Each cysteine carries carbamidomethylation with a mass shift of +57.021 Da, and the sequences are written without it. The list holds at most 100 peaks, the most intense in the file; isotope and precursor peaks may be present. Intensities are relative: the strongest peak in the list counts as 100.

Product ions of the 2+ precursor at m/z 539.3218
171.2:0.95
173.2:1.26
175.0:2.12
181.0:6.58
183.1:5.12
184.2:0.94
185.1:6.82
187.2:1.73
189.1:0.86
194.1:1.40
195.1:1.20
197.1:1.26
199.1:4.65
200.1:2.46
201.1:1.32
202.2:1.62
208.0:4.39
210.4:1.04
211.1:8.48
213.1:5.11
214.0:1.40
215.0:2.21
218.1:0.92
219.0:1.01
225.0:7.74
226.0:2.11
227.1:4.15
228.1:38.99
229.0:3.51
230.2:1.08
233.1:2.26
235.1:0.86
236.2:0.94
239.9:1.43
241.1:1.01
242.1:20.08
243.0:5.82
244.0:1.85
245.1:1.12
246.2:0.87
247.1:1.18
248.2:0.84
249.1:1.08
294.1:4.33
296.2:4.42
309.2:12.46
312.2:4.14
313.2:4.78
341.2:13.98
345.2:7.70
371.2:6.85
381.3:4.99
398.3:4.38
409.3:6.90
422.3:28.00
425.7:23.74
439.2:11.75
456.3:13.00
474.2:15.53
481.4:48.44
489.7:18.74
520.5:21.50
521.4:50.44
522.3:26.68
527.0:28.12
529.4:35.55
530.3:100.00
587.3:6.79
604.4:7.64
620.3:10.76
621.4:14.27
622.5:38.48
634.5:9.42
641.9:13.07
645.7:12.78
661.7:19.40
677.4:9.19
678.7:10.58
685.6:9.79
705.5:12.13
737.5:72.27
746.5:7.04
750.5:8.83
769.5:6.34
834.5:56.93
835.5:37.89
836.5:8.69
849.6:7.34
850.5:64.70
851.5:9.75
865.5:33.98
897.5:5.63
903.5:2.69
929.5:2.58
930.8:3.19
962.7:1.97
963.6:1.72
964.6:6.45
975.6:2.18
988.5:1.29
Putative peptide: LNIDSIIQR(+6.02) 99%
PTMs: a heavy SILAC label on R9
Chemical formula: C40[13C]6H82N14O15
Theoretical neutral mass: 1076.6285 Da
Precursor error: +0.5 ppm
Explained intensity: 40%
Bond coverage: 7 of 8
Source protein: Serine/threonine-protein phosphatase PP1-gamma catalytic subunit (PPP1CC, P36873)
Position in protein: 7-15
Species: Homo sapiens
Precursor neutral mass: 1076.629 Da
Fragment assignments:
309.2 y2
422.3 y3
622.5 y5
737.5 y6
850.5 y7
425.7 y7++
964.6 y8
228.1 b2
341.2 b3
456.3 b4
769.5 b7
897.5 b8
604.4 y5-H2O
211.1 b2-NH3
439.2 b4-NH3
313.2 a3
530.3 p-H2O++
851.5 y7 M+1

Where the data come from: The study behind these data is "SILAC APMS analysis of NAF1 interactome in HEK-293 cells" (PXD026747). The sample material stems from Homo sapiens. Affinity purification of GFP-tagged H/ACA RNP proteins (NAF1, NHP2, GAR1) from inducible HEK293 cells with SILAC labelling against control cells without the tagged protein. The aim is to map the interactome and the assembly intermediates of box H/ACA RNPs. Digested with trypsin. Source instrument: LTQ Orbitrap Elite. Fragment masses are of low resolution, good to about 0.5 m/z.